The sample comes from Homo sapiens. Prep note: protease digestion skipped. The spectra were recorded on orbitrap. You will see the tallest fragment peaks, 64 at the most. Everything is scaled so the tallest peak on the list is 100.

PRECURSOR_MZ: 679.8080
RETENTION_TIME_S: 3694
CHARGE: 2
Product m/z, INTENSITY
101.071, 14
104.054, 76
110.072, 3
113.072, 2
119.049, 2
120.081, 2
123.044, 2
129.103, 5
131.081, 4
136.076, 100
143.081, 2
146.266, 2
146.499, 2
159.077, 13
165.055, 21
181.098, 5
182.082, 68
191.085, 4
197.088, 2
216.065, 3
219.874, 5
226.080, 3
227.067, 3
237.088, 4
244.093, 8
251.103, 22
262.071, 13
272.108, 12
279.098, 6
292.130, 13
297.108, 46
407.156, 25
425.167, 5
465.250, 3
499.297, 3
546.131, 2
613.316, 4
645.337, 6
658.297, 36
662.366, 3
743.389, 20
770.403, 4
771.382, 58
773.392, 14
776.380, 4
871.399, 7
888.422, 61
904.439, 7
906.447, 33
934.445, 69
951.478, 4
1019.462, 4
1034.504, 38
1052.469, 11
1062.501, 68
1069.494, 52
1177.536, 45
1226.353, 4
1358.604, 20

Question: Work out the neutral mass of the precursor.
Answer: 1357.601 Da, calculated as (m/z − 1.00728) × 2.

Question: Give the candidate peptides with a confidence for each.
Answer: ASMPRDIYQDY, probability 99%

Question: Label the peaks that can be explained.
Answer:
136.076  Y immonium
104.054  M immonium
934.445  b8
182.082  y1
1062.501  b9
771.382  b7
1069.494  y8
297.108  y2
1177.536  b10
1034.504  a9
658.297  b6
906.447  a8
407.156  y3-H2O
743.389  a7
1358.604  precursor
773.392  int. PRDIYQ
101.071  Q immonium
292.130  int. YQ
159.077  b2
272.108  b3-H2O
1052.469  y8-NH3
244.093  int. QD
645.337  int. PRDIY
279.098  y2-H2O
425.167  y3
131.081  a2